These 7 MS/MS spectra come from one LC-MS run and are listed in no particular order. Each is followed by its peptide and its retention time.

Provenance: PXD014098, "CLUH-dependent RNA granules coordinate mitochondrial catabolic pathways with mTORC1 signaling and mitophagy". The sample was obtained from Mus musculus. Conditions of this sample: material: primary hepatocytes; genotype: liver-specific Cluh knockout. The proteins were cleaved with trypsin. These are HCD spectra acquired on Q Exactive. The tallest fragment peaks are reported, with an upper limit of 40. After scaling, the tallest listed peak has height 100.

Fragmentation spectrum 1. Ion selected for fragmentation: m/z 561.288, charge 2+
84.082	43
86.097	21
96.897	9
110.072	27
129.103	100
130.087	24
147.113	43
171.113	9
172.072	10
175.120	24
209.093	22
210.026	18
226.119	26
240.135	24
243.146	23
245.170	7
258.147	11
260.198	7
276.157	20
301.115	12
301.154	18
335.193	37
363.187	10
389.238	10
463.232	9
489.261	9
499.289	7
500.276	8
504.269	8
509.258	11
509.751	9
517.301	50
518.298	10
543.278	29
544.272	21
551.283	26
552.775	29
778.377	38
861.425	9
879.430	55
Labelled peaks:
175.120 → y1 +R
778.377 → y6
879.430 → y7 +T
504.269 → y8++ +K
243.146 → b2 +NK
301.154 → b5++ +TEQ
861.425 → y7-H2O
226.119 → b2-NH3
552.775 → parent-NH3++
84.082 → immonium K-NH3
Likeliest peptide: NKTEQFQAR (0.99)
Elution time: 16.3 minutes

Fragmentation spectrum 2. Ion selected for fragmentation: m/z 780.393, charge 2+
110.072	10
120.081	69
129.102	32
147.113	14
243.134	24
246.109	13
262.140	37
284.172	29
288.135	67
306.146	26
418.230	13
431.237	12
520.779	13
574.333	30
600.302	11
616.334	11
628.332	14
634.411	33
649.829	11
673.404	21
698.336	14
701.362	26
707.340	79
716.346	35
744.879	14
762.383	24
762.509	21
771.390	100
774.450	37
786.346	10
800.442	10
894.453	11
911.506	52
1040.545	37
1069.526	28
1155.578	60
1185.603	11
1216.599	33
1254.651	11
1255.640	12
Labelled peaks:
147.113 → y1 +K
262.140 → y2 +D
418.230 → y4 +GV
574.333 → y5 +R
673.404 → y6 +V
774.450 → y7 +T
911.506 → y8 +H
1040.545 → y9 +E
520.779 → y9++
1155.578 → y10 +D
1254.651 → y11 +V
701.362 → y12++ +F
744.879 → y13++ +S
306.146 → b3 +ASF
786.346 → b7
600.302 → b11++
649.829 → b12++ +V
707.340 → b13++ +D
129.102 → y1-H2O
288.135 → b3-H2O
698.336 → b13-H2O++
771.390 → parent-H2O++
110.072 → immonium H
120.081 → immonium F
Likeliest peptide: ASFVDEHTVRGVDK (0.99)
Elution time: 56.7 minutes

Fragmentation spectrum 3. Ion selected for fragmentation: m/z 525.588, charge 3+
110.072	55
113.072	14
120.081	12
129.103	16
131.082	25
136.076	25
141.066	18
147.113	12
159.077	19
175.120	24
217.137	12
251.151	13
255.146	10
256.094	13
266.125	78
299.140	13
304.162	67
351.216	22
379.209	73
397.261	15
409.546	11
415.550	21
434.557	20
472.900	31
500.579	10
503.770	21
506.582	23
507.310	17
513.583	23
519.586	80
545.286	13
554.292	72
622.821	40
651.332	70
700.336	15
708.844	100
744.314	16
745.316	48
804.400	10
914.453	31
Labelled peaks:
175.120 → y1 +R
545.286 → y4 +C(+57.02)LP
503.770 → y8++
554.292 → y9++ +T
622.821 → y10++ +H
651.332 → y11++ +G
434.557 → y11+++
708.844 → y12++ +D
472.900 → y12+++
506.582 → y13+++ +T
159.077 → b2 +GT
255.146 → y2-NH3
700.336 → y12-NH3++
141.066 → b2-H2O
256.094 → b3-H2O
131.082 → a2
519.586 → parent-H2O+++
110.072 → immonium H
120.081 → immonium F
Likeliest peptide: GTDGHTFRSAC(+57.02)LPR (0.99)
Elution time: 50.9 minutes

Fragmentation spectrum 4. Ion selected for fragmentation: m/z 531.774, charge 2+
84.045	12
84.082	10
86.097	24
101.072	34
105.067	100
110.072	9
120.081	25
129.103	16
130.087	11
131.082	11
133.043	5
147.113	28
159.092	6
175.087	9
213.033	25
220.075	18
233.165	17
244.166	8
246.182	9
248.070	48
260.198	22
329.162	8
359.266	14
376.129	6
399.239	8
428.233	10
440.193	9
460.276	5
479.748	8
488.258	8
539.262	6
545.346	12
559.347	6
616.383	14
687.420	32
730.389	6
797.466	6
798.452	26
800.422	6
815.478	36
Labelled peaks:
147.113 → y1 +K
260.198 → y2 +L
359.266 → y3 +V
545.346 → y4 +W
616.383 → y5 +A
687.420 → y6 +A
815.478 → y7 +Q
488.258 → y8++ +C(+57.02)
248.070 → b2 +SC(+57.02)
376.129 → b3 +Q
129.103 → y1-H2O
130.087 → y1-NH3
798.452 → y7-NH3
479.748 → y8-NH3++
220.075 → a2
329.162 → int. AAW
399.239 → int. WVL
428.233 → int. AAWV
84.045 → immonium Q-NH3
84.082 → immonium K-NH3
86.097 → immonium L/I
101.072 → immonium Q
133.043 → immonium C(cam)
159.092 → immonium W
Likeliest peptide: SC(+57.02)QAAWVLK (0.99)
Elution time: 87.3 minutes

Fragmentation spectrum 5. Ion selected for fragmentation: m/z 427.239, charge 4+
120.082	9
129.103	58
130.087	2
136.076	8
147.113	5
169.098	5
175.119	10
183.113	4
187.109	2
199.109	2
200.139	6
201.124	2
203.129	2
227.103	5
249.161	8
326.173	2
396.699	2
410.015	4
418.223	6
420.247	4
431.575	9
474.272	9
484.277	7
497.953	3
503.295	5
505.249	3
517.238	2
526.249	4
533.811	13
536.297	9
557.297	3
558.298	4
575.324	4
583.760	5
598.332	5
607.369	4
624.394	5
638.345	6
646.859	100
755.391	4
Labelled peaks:
175.119 → y1 +R
624.394 → y5
420.247 → y7++ +SQ
484.277 → y8++ +Q
533.811 → y9++ +V
598.332 → y10++ +E
646.859 → y11++ +P
431.575 → y11+++
474.272 → y12+++ +K
497.953 → y13+++ +A
536.297 → y14+++ +D
607.369 → y5-NH3
638.345 → y11-NH3++
199.109 → b4-NH3++
187.109 → a2
200.139 → int. AK
227.103 → int. PE
326.173 → int. PEV
Likeliest peptide: VDAKPEVQSQPPRVR (0.99)
Elution time: 45.5 minutes

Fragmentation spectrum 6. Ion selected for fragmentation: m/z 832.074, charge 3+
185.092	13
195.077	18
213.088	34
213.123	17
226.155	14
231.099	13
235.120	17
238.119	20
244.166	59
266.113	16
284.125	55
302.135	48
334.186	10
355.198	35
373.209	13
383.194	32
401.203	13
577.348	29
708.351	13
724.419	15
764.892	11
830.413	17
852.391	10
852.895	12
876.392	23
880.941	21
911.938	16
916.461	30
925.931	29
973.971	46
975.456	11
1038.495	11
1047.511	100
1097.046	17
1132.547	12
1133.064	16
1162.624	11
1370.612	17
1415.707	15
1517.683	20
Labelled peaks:
244.166 → y2 +PK
577.348 → y5 +PHV
724.419 → y6 +F
1415.707 → y12
708.351 → y12++
764.892 → y13++ +I
830.413 → y14++ +M
880.941 → y15++ +T
916.461 → y16++ +A
973.971 → y17++ +D
1047.511 → y18++ +F
1097.046 → y19++ +V
1132.547 → y20++ +A
231.099 → b2 +ET
302.135 → b3 +A
401.203 → b4 +V
226.155 → y2-H2O
1038.495 → y18-H2O++
213.088 → b2-H2O
284.125 → b3-H2O
383.194 → b4-H2O
373.209 → a4
235.120 → int. PH
334.186 → int. PHV
Likeliest peptide: ETAVFDATMIC(+57.02)SGHHIFPHVPK (0.99)
Elution time: 134.0 minutes

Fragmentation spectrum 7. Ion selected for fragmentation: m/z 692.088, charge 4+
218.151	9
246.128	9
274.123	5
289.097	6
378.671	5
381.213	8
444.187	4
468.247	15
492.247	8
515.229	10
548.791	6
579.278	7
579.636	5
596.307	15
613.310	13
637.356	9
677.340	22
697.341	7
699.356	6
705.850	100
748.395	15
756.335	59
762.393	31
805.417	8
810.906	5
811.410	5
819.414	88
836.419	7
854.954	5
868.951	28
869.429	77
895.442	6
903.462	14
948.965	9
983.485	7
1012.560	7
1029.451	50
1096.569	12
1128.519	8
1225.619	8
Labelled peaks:
218.151 → y2 +AK
381.213 → y3 +Y
468.247 → y4 +S
596.307 → y5 +Q
756.335 → y6 +C(+57.02)
378.671 → y6++
869.429 → y7 +L
1029.451 → y8 +C(+57.02)
515.229 → y8++
1128.519 → y9 +V
444.187 → b4
699.356 → b6 +VR
836.419 → b7 +H
983.485 → b8 +F
492.247 → b8++
1096.569 → b9 +I
548.791 → b9++
1225.619 → b10 +E
613.310 → b10++
677.340 → b11++ +Q
705.850 → b12++ +G
762.393 → b13++ +I
819.414 → b14++ +N
868.951 → b15++ +V
579.636 → b15+++
948.965 → b16++ +C(+57.02)
579.278 → y5-NH3
697.341 → b12-NH3++
810.906 → b14-NH3++
246.128 → int. C(+57.02)L-CO
274.123 → int. C(+57.02)L
289.097 → int. C(+57.02)Q
811.410 → b14-NH3++ M+1
Likeliest peptide: DAWAVRHFIEQGINVC(+57.02)LC(+57.02)QSYAK (0.99)
Elution time: 174.1 minutes